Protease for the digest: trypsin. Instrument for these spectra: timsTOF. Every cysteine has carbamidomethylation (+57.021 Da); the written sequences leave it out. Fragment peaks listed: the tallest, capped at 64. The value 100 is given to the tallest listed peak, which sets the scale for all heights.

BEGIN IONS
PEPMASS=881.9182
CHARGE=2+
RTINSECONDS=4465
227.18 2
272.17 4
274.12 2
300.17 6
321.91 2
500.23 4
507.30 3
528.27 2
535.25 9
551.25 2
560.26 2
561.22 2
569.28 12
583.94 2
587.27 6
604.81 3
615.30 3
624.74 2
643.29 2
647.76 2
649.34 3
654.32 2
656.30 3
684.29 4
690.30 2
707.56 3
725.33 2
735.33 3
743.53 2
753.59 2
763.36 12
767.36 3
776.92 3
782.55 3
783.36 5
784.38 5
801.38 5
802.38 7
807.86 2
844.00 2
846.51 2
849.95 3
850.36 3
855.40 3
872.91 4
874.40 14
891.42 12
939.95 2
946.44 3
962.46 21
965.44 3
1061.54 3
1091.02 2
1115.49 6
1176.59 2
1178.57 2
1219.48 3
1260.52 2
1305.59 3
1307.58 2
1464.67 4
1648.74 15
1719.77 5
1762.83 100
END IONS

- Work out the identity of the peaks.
  272.17 [a2+]; 300.17 [b2+]; 535.25 [y4+]; 569.28 [b5-H2O+]; 587.27 [b5+]; 684.29 [b6-H2O+]; 763.36 [y6+]; 783.36 [b7-H2O+]; 801.38 [b7+]; 872.91 [parent-H2O++]; 874.40 [y7-NH3+]; 891.42 [y7+]; 962.46 [y8+]; 1061.54 [y9+]; 1115.49 [b10+]; 1305.59 [y11+]; 1762.83 [parent+]

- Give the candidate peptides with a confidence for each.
  LWGTEDVAQDIQEMK
How sure: 99%

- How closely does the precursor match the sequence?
  theoretical_mz=881.9195; error=-1.4 ppm.

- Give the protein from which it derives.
  Solute carrier family 2, facilitated glucose transporter member 3 (SLC2A3, P58352), residues 229 to 243 (shared; other genes: 1).

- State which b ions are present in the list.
  b2, b5, b7 and b10.